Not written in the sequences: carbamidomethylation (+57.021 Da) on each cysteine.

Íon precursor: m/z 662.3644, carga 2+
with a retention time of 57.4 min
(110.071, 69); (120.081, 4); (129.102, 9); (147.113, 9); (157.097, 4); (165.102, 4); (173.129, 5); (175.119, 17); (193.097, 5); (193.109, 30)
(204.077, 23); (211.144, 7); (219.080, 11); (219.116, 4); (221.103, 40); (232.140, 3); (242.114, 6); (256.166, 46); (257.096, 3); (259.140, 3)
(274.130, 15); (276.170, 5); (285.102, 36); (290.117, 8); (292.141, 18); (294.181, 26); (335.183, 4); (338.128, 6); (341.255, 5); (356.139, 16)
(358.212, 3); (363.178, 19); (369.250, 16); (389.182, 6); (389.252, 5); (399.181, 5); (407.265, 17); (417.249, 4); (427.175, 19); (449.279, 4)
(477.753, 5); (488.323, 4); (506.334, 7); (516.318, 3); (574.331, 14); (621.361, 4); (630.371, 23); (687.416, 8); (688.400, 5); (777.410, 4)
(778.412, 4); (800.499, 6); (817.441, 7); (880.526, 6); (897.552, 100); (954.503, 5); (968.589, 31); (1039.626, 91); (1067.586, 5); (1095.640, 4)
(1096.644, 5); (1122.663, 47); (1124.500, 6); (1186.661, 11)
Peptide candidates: {"HM(+15.99)AAPLIGQLTR": "very high, 99%"}
Mods: oxidation on M2; Formula: C57H98N18O16S; Monoisotopic mass: 1322.7129 Da; Error: +1.0 ppm; Protein match: Laminin subunit alpha-2 (LAMA2, P24043); Residues: 1290-1301; Taxon: Homo sapiens
Ions assigned:
(110.071, 69) (H immonium); (120.081, 4) (none); (129.102, 9) (none); (147.113, 9) (none); (157.097, 4) (none); (165.102, 4) (none); (173.129, 5) (none); (175.119, 17) (y1); (193.097, 5) (none); (193.109, 30) (none)
(204.077, 23) (none); (211.144, 7) (internal PL); (219.080, 11) (internal M(+15.99)A); (219.116, 4) (none); (221.103, 40) (b2-CH4SO); (232.140, 3) (none); (242.114, 6) (none); (256.166, 46) (none); (257.096, 3) (none); (259.140, 3) (y2-NH3)
(274.130, 15) (none); (276.170, 5) (y2); (285.102, 36) (b2); (290.117, 8) (internal M(+15.99)AA); (292.141, 18) (b3-CH4SO); (294.181, 26) (none); (335.183, 4) (none); (338.128, 6) (b3-H2O); (341.255, 5) (none); (356.139, 16) (b3)
(358.212, 3) (none); (363.178, 19) (b4-CH4SO); (369.250, 16) (none); (389.182, 6) (none); (389.252, 5) (y3); (399.181, 5) (a4); (407.265, 17) (none); (417.249, 4) (none); (427.175, 19) (b4); (449.279, 4) (y8^2+)
(477.753, 5) (none); (488.323, 4) (none); (506.334, 7) (none); (516.318, 3) (none); (574.331, 14) (y5); (621.361, 4) (none); (630.371, 23) (none); (687.416, 8) (y6); (688.400, 5) (none); (777.410, 4) (none)
(778.412, 4) (none); (800.499, 6) (y7); (817.441, 7) (none); (880.526, 6) (y8-NH3); (897.552, 100) (y8); (954.503, 5) (none); (968.589, 31) (y9); (1039.626, 91) (y10); (1067.586, 5) (none); (1095.640, 4) (none)
(1096.644, 5) (none); (1122.663, 47) (y11-CH4SO); (1124.500, 6) (none); (1186.661, 11) (y11)

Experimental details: Taxon: Homo sapiens. Recorded for this sample: clinical group: histologically normal; time: fetal; material: placenta; extract: basic reversed-phase peptide fractionation; method: basic reversed-phase fractionation, LTQ Orbitrap Elite; fraction: 17. The digesting enzyme was trypsin. The fragmentation method was HCD.